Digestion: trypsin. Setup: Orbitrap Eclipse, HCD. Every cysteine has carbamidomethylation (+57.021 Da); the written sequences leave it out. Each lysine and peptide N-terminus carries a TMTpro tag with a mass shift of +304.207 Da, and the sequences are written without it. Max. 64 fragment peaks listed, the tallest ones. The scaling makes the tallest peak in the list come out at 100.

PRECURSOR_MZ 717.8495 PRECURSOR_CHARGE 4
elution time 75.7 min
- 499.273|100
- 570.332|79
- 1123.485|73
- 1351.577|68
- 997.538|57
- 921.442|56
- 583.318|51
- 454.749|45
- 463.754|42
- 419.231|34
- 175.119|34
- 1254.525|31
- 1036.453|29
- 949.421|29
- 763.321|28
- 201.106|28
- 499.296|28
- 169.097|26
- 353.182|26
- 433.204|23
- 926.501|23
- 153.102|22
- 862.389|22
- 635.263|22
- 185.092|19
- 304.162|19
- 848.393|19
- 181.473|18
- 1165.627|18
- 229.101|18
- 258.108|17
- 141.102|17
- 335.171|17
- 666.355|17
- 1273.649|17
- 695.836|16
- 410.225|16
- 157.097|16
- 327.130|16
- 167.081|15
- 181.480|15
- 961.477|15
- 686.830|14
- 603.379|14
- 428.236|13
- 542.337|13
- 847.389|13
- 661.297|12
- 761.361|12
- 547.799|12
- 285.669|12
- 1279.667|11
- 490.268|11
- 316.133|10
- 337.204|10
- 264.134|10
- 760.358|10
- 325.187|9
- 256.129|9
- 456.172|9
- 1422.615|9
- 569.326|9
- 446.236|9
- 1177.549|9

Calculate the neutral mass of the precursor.
2867.369 Da, i.e. (m/z − 1.00728) × 4.

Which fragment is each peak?
141.102: int AP-CO
157.097: int PS-CO
167.081: int PS-H2O
169.097: int AP
175.119: y1+
185.092: int PS
201.106: int PM-CO
229.101: int PM
256.129: int APS
285.669: b3++
304.162: y2+
316.133: int PMS
325.187: b4-H2O++
353.182: int PAPS
419.231: b6-H2O++
428.236: b6++
433.204: y3+
454.749: b7-H2O++
463.754: b7++
490.268: b8-H2O++
499.273: b8++
499.296: b2+
542.337: a3+
547.799: b9++
570.332: b3+
583.318: b10++
635.263: y5+
666.355: b12-H2O++
763.321: y6+
862.389: y7+
926.501: b7+
949.421: y8+
997.538: b8+
1036.453: y9+
1123.485: y10+
1165.627: b10+
1254.525: y11+
1351.577: y12+
1422.615: y13+

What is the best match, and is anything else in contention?
GHAPSTAAPAPSPAPMSSSVQSDEER 99%